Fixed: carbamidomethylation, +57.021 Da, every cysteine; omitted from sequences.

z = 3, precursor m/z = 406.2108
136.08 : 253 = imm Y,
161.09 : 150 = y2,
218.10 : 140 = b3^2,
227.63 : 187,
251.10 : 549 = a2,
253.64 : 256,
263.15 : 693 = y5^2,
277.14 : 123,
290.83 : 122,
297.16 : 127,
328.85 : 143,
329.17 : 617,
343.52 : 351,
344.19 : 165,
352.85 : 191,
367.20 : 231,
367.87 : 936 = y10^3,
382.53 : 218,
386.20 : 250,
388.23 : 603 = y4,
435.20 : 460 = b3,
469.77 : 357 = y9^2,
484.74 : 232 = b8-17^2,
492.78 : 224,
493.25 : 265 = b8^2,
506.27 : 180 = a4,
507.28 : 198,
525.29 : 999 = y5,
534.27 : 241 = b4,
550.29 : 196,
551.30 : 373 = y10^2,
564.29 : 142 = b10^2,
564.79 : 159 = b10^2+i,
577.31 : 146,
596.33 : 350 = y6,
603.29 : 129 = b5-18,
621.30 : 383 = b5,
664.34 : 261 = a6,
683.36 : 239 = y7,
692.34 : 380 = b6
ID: DYRVSAHRAAA
Estimated probability: 0.99
Competing matches: none
Calculated monoisotopic mass: 1215.6109 Da | Intensity explained: 69% | Precursor neutral mass: 1215.611 Da | Residues the ladder does not order: none

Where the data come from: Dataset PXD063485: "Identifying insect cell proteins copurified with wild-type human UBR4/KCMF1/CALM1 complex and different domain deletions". The material is from Trichoplusia ni. Sample conditions: strain: High Five cells; material: purified recombinant human UBR4/KCMF1/CALM1 complex with copurified insect proteins; extract: HisTrap affinity and size-exclusion purification. The digestion used Asp-N. The fragmentation method was HCD, and the measurements were made on Orbitrap Exploris 480.